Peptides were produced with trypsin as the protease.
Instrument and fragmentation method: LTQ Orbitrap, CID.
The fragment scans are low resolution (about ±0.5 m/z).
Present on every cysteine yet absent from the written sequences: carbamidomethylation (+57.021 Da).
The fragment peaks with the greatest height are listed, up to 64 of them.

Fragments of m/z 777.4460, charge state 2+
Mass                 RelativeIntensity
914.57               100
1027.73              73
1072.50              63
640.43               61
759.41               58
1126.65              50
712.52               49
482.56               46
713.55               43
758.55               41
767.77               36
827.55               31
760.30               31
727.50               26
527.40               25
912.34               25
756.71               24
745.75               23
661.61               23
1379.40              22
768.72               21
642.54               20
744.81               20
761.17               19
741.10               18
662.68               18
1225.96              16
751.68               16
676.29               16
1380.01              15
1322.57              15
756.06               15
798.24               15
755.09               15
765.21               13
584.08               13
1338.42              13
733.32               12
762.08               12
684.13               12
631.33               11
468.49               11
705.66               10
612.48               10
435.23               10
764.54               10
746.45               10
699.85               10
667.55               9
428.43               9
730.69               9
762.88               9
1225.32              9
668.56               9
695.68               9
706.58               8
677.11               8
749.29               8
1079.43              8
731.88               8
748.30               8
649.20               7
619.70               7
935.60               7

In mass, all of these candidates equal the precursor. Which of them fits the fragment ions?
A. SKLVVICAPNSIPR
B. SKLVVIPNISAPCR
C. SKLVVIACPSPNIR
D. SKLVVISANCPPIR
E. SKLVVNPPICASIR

Option D.

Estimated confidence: 99%
Peaks accounted for:
b4 428.43
y4 482.56
b5 527.40
a6 612.48
b6 640.43
y5 642.54
b7 727.50
y7 827.55
y8 914.57
y9 1027.73
b10 1072.50
y10 1126.65
y11 1225.96
b13 1380.01